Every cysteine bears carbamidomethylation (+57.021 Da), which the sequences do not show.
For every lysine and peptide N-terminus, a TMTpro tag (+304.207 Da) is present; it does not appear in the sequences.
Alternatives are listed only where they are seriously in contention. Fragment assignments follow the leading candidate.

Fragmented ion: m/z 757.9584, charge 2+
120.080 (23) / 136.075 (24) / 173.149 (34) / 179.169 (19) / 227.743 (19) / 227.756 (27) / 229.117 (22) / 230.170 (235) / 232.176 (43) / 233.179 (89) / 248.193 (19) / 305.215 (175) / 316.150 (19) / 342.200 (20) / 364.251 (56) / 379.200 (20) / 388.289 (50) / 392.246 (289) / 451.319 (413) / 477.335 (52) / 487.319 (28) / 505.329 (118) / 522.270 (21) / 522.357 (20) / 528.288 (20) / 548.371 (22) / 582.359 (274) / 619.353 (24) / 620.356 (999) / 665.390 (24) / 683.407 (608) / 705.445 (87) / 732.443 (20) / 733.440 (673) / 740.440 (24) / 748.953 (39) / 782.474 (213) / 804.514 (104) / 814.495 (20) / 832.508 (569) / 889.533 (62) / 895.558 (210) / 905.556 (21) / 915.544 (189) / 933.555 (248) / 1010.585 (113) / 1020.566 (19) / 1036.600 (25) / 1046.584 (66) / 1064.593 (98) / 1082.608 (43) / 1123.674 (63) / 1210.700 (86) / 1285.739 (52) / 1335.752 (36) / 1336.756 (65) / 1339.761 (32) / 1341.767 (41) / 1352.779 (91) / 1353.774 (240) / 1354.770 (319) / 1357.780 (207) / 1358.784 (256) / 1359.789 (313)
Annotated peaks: [(451.319, "y1 +K"), (582.359, "y2 +M"), (683.407, "y3 +T"), (782.474, "y4 +V"), (895.558, "y5 +L"), (1010.585, "y6 +D"), (1123.674, "y7 +L"), (392.246, "b1 +S"), (505.329, "b2 +L"), (620.356, "b3 +D"), (733.440, "b4 +L"), (832.508, "b5 +V"), (933.555, "b6 +T"), (1064.593, "b7 +M"), (665.390, "y3-H2O"), (487.319, "b2-H2O"), (814.495, "b5-H2O"), (915.544, "b6-H2O"), (1046.584, "b7-H2O"), (364.251, "a1"), (477.335, "a2"), (705.445, "a4"), (804.514, "a5"), (905.556, "a6"), (1036.600, "a7"), (748.953, "precursor-H2O++"), (229.117, "internal-LD"), (342.200, "internal-LDL"), (305.215, "cleaved tag")]
Match: SLDLVTMK (confidence 0.99)
PTMs: only the fixed ones; Chemical formula: C55[13C]14H121N11[15N]4O19S; Calculated mass: 1513.9035 Da; Precursor mass error: -0.8 ppm; Explained intensity: 69%; Backbone bonds with an ion: 7 of 7; Precursor neutral mass: 1513.902 Da

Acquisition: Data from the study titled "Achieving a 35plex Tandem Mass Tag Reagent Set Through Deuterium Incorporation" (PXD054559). The sample was prepared from Homo sapiens. Recorded for this sample: material: cells. The proteins were cleaved with trypsin. The fragments were produced by HCD.